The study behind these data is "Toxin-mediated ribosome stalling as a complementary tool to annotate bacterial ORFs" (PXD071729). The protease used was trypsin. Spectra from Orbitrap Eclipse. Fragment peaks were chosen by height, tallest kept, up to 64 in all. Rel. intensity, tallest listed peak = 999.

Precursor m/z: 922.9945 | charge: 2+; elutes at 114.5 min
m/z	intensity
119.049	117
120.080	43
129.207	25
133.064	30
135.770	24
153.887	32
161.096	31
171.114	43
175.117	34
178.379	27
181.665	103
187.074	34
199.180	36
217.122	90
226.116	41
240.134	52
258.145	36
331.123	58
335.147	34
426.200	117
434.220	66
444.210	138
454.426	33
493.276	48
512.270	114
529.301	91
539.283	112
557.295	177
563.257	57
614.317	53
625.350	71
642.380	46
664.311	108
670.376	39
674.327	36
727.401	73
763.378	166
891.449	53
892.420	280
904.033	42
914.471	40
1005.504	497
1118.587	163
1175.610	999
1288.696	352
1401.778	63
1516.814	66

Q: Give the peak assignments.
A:
175.117 → y1
335.147 → y2
434.220 → y3
563.257 → y4
664.311 → y5
763.378 → y6
892.420 → y7
1005.504 → y8
1118.587 → y9
1175.610 → y10
1288.696 → y11
1401.778 → y12
1516.814 → y13
171.114 → b2
258.145 → b3
444.210 → b5
557.295 → b6
670.376 → b7
727.401 → b8
240.134 → b3-H2O
426.200 → b5-H2O
539.283 → b6-H2O
529.301 → a6
642.380 → a7
914.471 → precursor-NH3++
187.074 → internal AD
331.123 → internal GSAD

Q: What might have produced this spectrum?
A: IGSADLLGLLEVTEVC(+57.02)R (99%)